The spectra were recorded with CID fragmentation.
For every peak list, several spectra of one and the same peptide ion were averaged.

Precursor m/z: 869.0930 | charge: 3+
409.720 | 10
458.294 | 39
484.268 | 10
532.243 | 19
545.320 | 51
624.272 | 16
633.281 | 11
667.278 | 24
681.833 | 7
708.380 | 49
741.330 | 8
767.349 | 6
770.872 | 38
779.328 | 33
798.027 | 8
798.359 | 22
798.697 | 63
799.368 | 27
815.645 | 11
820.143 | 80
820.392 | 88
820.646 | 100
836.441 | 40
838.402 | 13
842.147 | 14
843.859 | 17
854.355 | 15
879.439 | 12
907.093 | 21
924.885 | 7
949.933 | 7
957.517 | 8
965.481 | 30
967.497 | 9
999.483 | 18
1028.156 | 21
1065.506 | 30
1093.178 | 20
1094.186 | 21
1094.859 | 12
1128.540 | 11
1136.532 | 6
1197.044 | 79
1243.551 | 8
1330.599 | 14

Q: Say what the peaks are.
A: y7-H2O++ at 409.720, y4 at 458.294, y5 at 545.320, int. PMSHVD at 667.278, b12++ at 681.833, y6 at 708.380, y13++ at 770.872, y20+++ at 798.359, y7 at 836.441, b8 at 879.439, y8 at 965.481, b9 at 1065.506, y9 at 1128.540, y20++ at 1197.044, y10 at 1243.551, y11 at 1330.599

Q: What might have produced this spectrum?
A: VIPMSHVDWPLSDYEQYSPITK (confidence 0.99)